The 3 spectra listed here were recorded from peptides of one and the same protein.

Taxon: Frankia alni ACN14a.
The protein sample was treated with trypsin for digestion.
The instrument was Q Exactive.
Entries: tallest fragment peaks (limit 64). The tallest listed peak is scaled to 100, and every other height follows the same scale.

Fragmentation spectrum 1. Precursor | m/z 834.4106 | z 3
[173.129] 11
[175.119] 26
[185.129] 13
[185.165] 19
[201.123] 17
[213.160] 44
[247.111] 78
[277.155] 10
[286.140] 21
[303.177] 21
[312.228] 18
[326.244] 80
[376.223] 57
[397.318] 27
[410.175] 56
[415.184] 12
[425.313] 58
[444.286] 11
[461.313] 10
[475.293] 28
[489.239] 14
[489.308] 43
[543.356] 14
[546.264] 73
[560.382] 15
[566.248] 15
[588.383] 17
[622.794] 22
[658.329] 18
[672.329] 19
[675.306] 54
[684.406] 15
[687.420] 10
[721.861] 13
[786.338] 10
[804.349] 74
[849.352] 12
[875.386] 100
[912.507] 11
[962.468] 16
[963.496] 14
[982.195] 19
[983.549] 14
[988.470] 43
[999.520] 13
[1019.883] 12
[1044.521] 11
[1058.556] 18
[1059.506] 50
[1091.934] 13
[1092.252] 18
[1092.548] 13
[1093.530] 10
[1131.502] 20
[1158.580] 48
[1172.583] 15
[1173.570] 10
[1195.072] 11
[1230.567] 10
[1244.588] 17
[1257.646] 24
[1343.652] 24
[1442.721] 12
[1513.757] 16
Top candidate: LGDEYTSVEHLVVALAEEGGEAGR [confident, 99%]
Peak annotations: 875.386 = y9, 804.349 = y8, 546.264 = y6, 675.306 = y7, 1059.506 = y11, 1158.580 = y12, 213.160 = internal LV, 988.470 = y10, 175.119 = y1, 1257.646 = y13, 1343.652 = b12, 622.794 = b11(2+), 286.140 = b3, 303.177 = y3, 1131.502 = b10, 185.165 = internal LV-CO, 672.329 = b12(2+), 312.228 = internal LVV, 1244.588 = b11, 1513.757 = b14, 566.248 = b10(2+), 489.239 = y5, 721.861 = b13(2+), 185.129 = internal AL, 1442.721 = b13, 415.184 = b4, 786.338 = y8-H2O

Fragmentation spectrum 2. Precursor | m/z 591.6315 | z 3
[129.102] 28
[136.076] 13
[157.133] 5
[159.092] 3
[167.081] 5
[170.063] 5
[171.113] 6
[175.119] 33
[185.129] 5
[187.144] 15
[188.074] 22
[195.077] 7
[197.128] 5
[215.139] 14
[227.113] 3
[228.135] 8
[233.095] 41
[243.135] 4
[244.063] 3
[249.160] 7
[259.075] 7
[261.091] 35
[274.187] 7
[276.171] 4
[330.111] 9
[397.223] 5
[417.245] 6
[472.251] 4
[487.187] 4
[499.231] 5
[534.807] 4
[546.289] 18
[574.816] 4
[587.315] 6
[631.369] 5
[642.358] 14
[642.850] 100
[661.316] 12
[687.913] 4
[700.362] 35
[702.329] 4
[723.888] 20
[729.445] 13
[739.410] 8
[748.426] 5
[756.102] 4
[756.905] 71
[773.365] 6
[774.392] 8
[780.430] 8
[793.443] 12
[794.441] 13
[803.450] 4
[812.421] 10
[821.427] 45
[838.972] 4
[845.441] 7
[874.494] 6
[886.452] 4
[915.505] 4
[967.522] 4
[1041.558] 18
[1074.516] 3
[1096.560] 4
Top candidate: MEIDSRPVAIDELER [confident, 99%]
Peak annotations: 642.850 = y11(2+), 756.905 = y13(2+), 821.427 = y14(2+), 233.095 = a2, 261.091 = b2, 700.362 = y12(2+), 175.119 = y1, 1041.558 = y9, 546.289 = y4, 215.139 = internal EI-CO, 661.316 = y5, 812.421 = y14-H2O(2+), 845.441 = y7, 417.245 = y3, 171.113 = internal VA, 197.128 = internal PV, 185.129 = internal AI, 157.133 = internal AI-CO, 243.135 = internal EI, 472.251 = internal IDSR

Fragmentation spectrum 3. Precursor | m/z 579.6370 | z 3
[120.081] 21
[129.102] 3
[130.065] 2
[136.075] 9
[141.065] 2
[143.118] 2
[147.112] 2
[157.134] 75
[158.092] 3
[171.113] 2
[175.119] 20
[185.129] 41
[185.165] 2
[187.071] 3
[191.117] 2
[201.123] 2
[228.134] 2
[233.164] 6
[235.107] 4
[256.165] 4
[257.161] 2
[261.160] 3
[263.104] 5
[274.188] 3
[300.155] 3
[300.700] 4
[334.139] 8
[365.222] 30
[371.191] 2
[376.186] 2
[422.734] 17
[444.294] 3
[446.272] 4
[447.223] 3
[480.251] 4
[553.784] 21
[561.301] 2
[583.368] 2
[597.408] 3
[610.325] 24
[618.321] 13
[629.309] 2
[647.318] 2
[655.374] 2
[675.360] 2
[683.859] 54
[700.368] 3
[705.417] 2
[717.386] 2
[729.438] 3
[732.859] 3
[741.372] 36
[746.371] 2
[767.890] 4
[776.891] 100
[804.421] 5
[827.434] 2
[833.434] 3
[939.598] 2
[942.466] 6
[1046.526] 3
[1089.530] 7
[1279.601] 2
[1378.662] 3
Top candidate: ALADFLFDDERAVVR [confident, 99%]
Peak annotations: 776.891 = y13(2+), 157.134 = a2, 683.859 = y11(2+), 185.129 = b2, 741.372 = y12(2+), 365.222 = y6(2+), 610.325 = y10(2+), 120.081 = immonium F, 553.784 = y9(2+), 175.119 = y1, 422.734 = y7(2+), 334.139 = internal ADF, 1089.530 = y9-NH3, 942.466 = y8-NH3, 233.164 = internal FL-CO, 263.104 = internal DF, 256.165 = b3, 480.251 = y8(2+), 300.700 = y5(2+), 767.890 = y13-H2O(2+), 235.107 = internal DF-CO, 261.160 = internal FL, 833.434 = y14(2+), 729.438 = y6, 274.188 = y2, 447.223 = internal LADF, 732.859 = y12-NH3(2+), 187.071 = internal AD, 444.294 = y4, 158.092 = y1-NH3, 300.155 = internal LAD, 371.191 = b4, 376.186 = internal DFL, 143.118 = internal AV-CO, 827.434 = y7-NH3, 257.161 = y2-NH3, 171.113 = internal AV, 583.368 = y5-NH3

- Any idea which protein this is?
  Chaperone protein ClpB (clpB, Q0RBC0).

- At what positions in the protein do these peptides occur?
  LGDEYTSVEHLVVALAEEGGEAGR (102-125), MEIDSRPVAIDELER (405-419), ALADFLFDDERAVVR (623-637).

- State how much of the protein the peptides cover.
  Residue count: 54 covered of 872 total (6%).